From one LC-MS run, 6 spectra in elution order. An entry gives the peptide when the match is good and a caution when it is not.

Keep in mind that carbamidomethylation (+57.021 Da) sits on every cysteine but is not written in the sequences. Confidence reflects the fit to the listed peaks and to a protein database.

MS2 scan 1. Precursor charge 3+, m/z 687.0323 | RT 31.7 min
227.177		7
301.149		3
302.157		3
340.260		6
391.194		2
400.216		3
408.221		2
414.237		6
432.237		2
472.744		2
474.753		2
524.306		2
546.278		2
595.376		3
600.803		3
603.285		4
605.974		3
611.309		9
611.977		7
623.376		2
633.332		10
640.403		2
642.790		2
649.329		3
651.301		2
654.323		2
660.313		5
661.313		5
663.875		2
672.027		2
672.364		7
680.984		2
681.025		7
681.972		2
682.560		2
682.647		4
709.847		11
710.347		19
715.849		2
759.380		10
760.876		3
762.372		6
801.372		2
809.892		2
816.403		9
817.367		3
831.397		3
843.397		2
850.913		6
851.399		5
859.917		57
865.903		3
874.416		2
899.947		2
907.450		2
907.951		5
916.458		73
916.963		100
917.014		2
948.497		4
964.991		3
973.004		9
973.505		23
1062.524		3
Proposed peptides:
- LLISNVVEQDGKEPQFNK picked at isotope +1 (90%)
Calculated mass: 2057.0793 Da
Cleavages seen: 11 of 17
Fragment ions: 227.177: b2; 301.149: int. SNV; 340.260: b3; 391.194: y3-NH3; 400.216: int. SNVV; 408.221: y3; 414.237: int. ISNV; 524.306: b5-NH3; 611.309: y16+++; 623.376: b6-NH3; 633.332: y5; 640.403: b6; 651.301: y11-H2O++; 660.313: y11++; 681.025: precursor-NH3+++; 709.847: y12++; 710.347: y12++ isotope; 759.380: y13++; 762.372: y6; 816.403: y14++; 850.913: y15-H2O++; 851.399: y15-NH3++; 859.917: y15++; 907.450: y16-H2O++; 907.951: y16-NH3++; 916.458: y16++; 916.963: y16++ isotope; 973.004: y17++; 973.505: y17++ isotope; 1062.524: y9

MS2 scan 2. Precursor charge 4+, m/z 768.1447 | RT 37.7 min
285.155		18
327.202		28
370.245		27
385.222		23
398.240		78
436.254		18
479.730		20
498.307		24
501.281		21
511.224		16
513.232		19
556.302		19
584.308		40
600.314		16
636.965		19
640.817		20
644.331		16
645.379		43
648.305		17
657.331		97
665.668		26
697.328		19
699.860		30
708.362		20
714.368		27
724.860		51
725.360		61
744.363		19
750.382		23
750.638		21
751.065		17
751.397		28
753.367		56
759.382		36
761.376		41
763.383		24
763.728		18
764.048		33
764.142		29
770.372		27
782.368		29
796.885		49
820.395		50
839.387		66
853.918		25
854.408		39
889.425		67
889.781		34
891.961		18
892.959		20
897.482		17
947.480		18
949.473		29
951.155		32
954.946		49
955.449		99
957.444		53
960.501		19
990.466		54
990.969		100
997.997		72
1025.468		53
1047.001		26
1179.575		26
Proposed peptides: no peptide assigned

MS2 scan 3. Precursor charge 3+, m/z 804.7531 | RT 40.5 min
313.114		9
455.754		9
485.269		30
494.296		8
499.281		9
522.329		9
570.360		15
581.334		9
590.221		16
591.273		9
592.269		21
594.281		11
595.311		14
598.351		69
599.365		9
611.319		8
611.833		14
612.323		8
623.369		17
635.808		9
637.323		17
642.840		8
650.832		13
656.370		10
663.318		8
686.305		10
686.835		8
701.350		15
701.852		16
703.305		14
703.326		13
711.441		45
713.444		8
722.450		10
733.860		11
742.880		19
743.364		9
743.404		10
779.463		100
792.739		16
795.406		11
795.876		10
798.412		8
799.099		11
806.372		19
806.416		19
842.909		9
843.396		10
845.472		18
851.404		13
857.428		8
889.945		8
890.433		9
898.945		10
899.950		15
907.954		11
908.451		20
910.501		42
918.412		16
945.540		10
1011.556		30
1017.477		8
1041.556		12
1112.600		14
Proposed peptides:
- DKQLILGNGTMQTTMGVTYLVK picked at isotope +1 (90%)
Calculated mass: 2410.2600 Da
Cleavages seen: 10 of 21
Fragment ions: 455.754: y8++; 485.269: b4; 522.329: y4; 570.360: a5; 581.334: b5-NH3; 598.351: b5; 611.833: y11-H2O++; 612.323: y11-NH3++; 623.369: y5; 711.441: b6; 722.450: y6; 742.880: b14-NH3++; 779.463: y7; 798.412: precursor-H2O+++; 898.945: y17-NH3++; 910.501: y8; 1011.556: y9; 1112.600: y10

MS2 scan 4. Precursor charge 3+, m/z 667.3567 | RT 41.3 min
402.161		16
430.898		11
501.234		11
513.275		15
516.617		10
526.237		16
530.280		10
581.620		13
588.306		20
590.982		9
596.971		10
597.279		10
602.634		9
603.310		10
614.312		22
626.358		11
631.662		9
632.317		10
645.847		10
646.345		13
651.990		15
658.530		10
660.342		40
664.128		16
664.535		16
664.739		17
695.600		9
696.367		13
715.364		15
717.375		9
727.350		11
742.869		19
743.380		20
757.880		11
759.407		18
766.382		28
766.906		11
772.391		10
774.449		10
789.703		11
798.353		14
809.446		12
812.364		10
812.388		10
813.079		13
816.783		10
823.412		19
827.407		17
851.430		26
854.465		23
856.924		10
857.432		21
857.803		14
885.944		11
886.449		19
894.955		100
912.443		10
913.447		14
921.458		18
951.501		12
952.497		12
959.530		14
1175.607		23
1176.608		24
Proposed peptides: no reliable match

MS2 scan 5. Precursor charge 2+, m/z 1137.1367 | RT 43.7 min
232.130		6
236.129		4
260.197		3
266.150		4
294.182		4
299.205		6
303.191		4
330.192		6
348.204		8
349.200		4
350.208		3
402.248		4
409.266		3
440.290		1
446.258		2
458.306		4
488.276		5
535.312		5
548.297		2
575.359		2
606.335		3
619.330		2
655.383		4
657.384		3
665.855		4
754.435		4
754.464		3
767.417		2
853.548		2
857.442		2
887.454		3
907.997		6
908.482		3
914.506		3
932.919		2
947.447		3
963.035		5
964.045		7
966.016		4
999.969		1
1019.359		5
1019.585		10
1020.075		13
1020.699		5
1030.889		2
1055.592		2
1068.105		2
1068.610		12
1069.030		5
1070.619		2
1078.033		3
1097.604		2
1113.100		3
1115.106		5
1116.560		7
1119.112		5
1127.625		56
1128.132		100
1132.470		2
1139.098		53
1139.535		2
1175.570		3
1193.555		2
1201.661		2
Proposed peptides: no peptide assigned

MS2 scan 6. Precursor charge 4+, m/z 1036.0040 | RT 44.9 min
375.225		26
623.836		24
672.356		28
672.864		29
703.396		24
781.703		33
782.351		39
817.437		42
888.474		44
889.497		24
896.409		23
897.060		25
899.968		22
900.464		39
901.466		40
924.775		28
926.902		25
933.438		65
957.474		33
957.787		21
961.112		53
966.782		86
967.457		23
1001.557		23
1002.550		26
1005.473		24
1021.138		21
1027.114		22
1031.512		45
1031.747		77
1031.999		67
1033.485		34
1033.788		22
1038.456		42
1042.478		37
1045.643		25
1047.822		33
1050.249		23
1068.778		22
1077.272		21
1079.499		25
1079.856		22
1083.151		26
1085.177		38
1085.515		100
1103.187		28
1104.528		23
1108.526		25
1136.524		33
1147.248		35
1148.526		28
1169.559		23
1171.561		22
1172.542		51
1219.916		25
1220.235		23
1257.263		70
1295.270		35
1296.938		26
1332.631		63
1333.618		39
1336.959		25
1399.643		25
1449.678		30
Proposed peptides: none found
Some peaks fit a peptide that may have been co-isolated: TLRPYDDKGNLEYYQNNWAPMNIVNELANNTLDIK [z=4] - 375.225: y3; 703.396: y6; 817.437: y7; 888.474: y8; 1001.557: y9

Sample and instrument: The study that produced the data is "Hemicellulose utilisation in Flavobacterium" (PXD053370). The biological source of the sample is Flavobacterium sp. F52. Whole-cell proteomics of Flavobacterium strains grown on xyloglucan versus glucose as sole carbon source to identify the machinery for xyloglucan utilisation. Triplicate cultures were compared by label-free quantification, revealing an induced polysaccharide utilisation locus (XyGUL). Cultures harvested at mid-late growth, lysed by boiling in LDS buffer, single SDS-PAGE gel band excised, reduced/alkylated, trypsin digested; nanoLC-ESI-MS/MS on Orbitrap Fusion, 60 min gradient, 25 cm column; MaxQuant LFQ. Experimental condition: strain: DSM2064 (UW101); material: whole cells; medium: minimal A medium with glucose. Cleaved with trypsin. Spectra from Orbitrap Fusion.